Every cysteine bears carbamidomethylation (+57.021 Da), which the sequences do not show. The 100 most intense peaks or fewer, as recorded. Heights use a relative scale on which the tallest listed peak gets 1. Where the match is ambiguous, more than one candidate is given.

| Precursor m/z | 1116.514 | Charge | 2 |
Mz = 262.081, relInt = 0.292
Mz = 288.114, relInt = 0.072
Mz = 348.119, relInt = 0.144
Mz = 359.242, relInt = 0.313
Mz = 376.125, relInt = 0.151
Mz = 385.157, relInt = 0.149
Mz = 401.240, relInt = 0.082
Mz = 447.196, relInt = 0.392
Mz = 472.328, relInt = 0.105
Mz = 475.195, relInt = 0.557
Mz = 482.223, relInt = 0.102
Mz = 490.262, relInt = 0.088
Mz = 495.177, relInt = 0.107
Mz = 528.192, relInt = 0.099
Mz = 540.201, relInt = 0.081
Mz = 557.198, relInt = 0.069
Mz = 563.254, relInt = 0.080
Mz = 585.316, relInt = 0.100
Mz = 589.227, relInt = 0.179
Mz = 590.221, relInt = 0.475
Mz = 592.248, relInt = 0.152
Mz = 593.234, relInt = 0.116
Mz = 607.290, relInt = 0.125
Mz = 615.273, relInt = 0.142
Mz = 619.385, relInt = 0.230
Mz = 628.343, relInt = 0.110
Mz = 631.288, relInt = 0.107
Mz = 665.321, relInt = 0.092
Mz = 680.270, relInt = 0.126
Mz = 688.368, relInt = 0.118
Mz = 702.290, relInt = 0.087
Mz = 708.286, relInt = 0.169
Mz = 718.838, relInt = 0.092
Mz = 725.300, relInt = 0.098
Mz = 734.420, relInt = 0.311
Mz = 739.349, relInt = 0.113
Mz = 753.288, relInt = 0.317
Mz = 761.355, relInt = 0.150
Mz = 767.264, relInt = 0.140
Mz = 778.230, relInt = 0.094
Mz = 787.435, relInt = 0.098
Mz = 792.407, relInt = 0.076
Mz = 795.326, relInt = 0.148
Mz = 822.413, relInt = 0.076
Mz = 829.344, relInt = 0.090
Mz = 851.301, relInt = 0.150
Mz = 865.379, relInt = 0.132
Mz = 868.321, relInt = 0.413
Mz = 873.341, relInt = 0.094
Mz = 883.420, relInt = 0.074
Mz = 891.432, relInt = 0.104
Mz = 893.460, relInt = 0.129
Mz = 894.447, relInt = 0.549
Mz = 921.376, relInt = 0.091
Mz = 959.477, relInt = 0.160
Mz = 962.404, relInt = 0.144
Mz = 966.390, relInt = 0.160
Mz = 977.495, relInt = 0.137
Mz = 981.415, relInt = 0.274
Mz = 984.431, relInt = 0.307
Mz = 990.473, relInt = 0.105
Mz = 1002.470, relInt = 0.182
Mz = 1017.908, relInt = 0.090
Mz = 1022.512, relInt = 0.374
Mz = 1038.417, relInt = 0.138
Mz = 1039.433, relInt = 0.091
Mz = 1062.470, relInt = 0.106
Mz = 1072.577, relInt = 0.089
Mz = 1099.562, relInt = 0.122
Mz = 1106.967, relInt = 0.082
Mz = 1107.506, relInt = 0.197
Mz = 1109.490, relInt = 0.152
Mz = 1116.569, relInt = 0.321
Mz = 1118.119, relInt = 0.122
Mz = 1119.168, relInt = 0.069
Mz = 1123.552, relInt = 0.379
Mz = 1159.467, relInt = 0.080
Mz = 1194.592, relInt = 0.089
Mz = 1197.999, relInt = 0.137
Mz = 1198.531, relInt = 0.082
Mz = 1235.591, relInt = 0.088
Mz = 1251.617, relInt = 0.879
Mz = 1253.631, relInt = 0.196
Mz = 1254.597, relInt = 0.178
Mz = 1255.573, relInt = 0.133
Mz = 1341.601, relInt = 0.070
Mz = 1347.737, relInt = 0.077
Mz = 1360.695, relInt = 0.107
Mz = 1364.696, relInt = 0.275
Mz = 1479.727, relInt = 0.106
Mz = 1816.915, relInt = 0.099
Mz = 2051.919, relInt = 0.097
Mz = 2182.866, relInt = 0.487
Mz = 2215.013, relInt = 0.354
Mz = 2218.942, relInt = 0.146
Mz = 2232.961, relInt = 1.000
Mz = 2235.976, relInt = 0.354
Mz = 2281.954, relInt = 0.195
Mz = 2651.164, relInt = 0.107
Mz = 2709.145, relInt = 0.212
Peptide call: TCNVDYDIGATQCN(deam)FILAR
Confidence in the match: good, 90%
Elemental formula: C94H146N26O33S2
Intensity explained: 36%
Stretches of unproven order: T1-C2, L17-R19
Assignments:
mz,ion
262.08,b_2
359.24,y_3
376.13,b_3
472.33,y_4
475.20,b_4
590.22,b_5
619.39,y_5
734.42,y_6
753.29,b_6
851.30,b_7-17
868.32,b_7
894.45,y_7
981.42,b_8
1022.51,y_8
1038.42,b_9
1107.51,precursor-18^2
1123.55,y_9
1194.59,y_10
1251.62,y_11
1364.70,y_12
1479.73,y_13

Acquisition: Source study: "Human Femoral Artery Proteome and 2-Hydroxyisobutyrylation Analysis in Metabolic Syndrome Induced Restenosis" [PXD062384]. Taxonomy: Homo sapiens. The digest was prepared with trypsin. Instrument | timsTOF Pro. Multiply charged fragments may be listed at their singly charged m/z, since the data were charge-deconvoluted.